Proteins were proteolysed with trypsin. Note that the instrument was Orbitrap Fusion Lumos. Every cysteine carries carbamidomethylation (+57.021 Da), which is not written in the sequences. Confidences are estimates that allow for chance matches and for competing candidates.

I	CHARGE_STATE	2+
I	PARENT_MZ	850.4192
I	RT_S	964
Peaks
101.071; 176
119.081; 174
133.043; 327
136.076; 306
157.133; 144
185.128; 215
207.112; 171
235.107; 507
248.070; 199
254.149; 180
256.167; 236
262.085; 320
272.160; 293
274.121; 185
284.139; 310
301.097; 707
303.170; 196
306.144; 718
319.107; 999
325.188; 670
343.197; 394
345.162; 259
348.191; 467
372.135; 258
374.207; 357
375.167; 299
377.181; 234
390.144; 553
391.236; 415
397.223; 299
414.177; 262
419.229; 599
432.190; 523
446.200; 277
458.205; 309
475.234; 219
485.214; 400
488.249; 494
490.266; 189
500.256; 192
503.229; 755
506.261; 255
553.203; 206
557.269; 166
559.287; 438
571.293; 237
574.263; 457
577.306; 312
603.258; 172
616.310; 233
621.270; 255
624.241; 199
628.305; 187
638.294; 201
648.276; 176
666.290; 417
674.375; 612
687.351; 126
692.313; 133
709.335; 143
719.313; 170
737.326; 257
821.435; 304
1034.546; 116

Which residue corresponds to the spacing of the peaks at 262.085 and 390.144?
It works out to 128.059, which fits glutamine (Q) (residue mass 128.059).

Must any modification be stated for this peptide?
Modifications to report: none.

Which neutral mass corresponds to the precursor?
A neutral mass of 1698.824 Da follows from (m/z − 1.00728) × 2.

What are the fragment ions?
{"391.236": "y3+ +IMK", "674.375": "y5+ +PW", "821.435": "y6+ +F", "1034.546": "y8+ +NV", "262.085": "b2+ +TC", "390.144": "b3+ +Q", "503.229": "b4+ +L", "666.290": "b5+ +Y", "374.207": "y3-NH3+", "372.135": "b3-H2O+", "485.214": "b4-H2O+", "648.276": "b5-H2O+", "475.234": "a4+", "638.294": "a5+", "377.181": "internal YNV", "397.223": "internal PWI", "490.266": "internal LYNV", "101.071": "Q immonium", "133.043": "C(cam) immonium", "136.076": "Y immonium"}

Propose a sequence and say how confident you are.
TCQLYNVFPWIMK (prob. 99%)

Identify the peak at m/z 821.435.
m/z 821.435, ion y6+, the last 6 residues (FPWIMK), charge 1+.